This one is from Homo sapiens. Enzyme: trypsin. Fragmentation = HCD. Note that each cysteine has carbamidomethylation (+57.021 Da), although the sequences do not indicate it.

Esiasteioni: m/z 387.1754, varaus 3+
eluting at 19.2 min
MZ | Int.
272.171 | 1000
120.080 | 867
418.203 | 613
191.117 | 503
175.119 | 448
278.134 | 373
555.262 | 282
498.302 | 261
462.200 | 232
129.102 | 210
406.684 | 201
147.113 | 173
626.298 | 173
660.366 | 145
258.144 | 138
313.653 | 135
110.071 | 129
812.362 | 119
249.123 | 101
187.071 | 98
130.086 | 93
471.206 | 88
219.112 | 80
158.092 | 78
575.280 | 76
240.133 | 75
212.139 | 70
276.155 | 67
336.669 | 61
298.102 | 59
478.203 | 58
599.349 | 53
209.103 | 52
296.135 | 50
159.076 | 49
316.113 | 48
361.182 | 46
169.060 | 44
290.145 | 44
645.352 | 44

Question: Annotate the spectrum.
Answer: y1 +R at 175.119, y2 +D at 290.145, y3 +A at 361.182, y4 +G at 418.203, y5 +H at 555.262, y5^2+ at 278.134, y6 +A at 626.298, y6^2+ at 313.653, y8 +GQ(deam) at 812.362, y8^2+ at 406.684, y9^2+ +E at 471.206, b2 +AF at 219.112, y1-17 at 158.092, y9-18^2+ at 462.200, a2 at 191.117, int. EG-28 at 159.076, int. EG-18 at 169.060, int. EG at 187.071, int. AH at 209.103, int. EGQ(deam)-18 at 298.102, int. EGQ(deam) at 316.113, H immonium at 110.071, F immonium at 120.080

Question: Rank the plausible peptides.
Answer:
1. AFEGQ(deam)AHGADR - near certain

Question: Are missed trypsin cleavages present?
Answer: None.

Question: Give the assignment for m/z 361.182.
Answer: Ion y3 is the peak at m/z 361.182: the last 3 residues (ADR), charge 1+.

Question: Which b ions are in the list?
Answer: b2.

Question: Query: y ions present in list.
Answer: y1, y2, y3, y4, y5, y6, y8 and y9.